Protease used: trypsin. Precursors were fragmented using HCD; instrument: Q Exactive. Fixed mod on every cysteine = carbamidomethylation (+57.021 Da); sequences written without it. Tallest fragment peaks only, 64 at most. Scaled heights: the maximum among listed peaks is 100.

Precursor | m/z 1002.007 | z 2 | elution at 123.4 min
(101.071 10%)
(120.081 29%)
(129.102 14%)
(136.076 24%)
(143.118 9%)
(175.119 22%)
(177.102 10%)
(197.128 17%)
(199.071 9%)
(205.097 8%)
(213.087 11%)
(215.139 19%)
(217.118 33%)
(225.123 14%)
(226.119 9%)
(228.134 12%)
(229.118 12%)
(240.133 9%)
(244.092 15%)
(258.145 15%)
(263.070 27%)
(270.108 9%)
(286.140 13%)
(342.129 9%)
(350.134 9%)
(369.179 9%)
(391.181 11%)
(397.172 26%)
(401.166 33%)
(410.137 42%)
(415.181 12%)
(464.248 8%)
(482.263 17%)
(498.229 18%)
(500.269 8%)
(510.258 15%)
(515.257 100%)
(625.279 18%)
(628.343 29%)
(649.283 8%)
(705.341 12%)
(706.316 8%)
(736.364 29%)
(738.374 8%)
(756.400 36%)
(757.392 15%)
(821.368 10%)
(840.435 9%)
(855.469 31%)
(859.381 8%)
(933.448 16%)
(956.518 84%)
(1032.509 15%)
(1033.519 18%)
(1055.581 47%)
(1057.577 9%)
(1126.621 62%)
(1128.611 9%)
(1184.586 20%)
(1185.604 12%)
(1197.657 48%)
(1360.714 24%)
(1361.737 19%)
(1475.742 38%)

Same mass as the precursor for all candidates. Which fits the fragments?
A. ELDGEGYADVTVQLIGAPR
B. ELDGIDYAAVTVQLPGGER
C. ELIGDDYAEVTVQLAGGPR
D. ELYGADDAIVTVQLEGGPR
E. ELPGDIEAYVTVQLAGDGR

B, namely ELDGIDYAAVTVQLPGGER. Matched b and y ions: 2 for A, 13 for B, 6 for C, 8 for D and 1 for E.

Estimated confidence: 0.99
Annotation:
101.071: imm. Q
136.076: imm. Y
175.119: y1
215.139: a2
225.123: b2-H2O
228.134: internal VQ
229.118: internal LD
244.092: internal GGE
286.140: internal LDG
350.134: internal DYA
397.172: b4-H2O
401.166: internal DGID
415.181: b4
498.229: y5-NH3
510.258: b5-H2O
515.257: y5
625.279: b6-H2O
628.343: y6
738.374: y14++
756.400: y7
855.469: y8
859.381: b8-H2O
956.518: y9
1055.581: y10
1126.621: y11
1197.657: y12
1360.714: y13
1475.742: y14